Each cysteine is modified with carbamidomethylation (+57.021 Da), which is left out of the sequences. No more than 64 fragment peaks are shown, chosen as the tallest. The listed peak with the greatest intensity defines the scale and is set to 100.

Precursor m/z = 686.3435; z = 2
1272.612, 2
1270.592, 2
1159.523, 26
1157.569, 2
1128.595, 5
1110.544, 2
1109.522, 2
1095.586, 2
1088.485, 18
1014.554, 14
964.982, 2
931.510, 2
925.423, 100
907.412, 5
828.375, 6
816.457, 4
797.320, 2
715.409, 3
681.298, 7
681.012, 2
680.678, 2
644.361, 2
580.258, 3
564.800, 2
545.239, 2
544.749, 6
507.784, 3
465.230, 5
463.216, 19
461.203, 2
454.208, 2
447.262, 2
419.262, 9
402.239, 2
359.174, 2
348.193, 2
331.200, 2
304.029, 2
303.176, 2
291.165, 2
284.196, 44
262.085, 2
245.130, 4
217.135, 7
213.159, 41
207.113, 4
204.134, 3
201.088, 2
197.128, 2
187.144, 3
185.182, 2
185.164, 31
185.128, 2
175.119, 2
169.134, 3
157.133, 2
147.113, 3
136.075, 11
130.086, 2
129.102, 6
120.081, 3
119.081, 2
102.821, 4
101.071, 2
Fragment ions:
y9 925.423
b3 284.196
b2 213.159
a2 185.164
y11 1159.523
y9^2 463.216
y10 1088.485
Imm-Y 136.075
a4 419.262
y7 681.298
internal-PF-CO 217.135
y8 828.375
y1-H2O 129.102
y10^2 544.749
y5 465.230
y9-H2O 907.412
internal-PF 245.130
Imm-F 120.081
y6 580.258
y1 147.113
y2 204.134
y1-NH3 130.086
internal-PFTD 461.203
y9-H2O^2 454.208
internal-LA 185.128
b4 447.262
y12 1272.612
internal-LAY 348.193
y3 291.165
internal-LA-CO 157.133
Candidate peptides:
1. VLAYPFTDSSSGK	99%
Molecular formula: C62H94N14O21 | Precursor mass error: +0.5 ppm | Share of listed intensity explained: 80% | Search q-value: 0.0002

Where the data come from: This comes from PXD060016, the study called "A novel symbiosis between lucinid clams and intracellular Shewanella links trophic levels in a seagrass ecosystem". Gill proteins extracted in SDT buffer and digested with trypsin by FASP; 800 ng of peptides separated on a 75 cm C18 column with a 140 min gradient; Q Exactive HF data-dependent top-15 HCD acquisition. Sample details: organism: Loripes orbiculatus with symbionts (Candidatus Thiodiazotropha taylori, Shewanella sp.); material: gill tissue; setting: intertidal seagrass sediment. Protein digestion was performed with trypsin. The fragmentation method was HCD, and the measurements were made on Q Exactive HF.